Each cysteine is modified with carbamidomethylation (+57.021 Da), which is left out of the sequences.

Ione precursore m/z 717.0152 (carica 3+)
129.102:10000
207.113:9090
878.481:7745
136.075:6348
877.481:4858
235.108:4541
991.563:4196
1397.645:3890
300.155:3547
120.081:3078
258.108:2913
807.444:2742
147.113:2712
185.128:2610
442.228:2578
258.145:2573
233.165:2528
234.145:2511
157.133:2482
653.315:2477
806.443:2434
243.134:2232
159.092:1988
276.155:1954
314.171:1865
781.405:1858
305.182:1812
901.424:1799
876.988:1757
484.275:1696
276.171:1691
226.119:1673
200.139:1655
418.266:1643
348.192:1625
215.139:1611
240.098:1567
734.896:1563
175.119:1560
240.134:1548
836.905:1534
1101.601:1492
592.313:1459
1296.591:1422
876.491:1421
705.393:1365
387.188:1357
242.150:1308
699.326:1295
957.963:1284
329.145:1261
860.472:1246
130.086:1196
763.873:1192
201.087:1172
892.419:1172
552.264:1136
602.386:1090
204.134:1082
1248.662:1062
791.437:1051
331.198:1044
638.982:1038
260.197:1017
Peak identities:
147.11: y1 +K
276.16: y2 +E
552.26: y4 +FE
653.32: y5 +T
781.41: y6 +K
1296.59: y11
1397.65: y12 +T
699.33: y12(2+)
836.91: y14(2+) +FK
901.42: y15(2+) +E
957.96: y16(2+) +I
638.98: y16(3+)
235.11: b2 +AY
348.19: b3 +I
129.10: y1-H2O
130.09: y1-NH3
258.15: y2-H2O
387.19: y3-H2O
892.42: y15-H2O(2+)
207.11: a2
258.11: internal ADA
120.08: imm(F)
136.08: imm(Y)
Assignment: AYIEFKTEADAEKTFEEK (very high)
Modifications: none
Calculated monoisotopic mass: 2148.0263 Da
Explained intensity: 45%
Bond coverage: 10 of 17
Species: Homo sapiens
Neutral mass: 2148.024 Da

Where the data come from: Source species: Homo sapiens. Experimental condition: clinical group: histologically normal; time: fetal; material: testis; extract: basic reversed-phase peptide fractionation; method: basic reversed-phase fractionation, LTQ Orbitrap Elite; fraction: 01. The spectra were recorded with HCD fragmentation.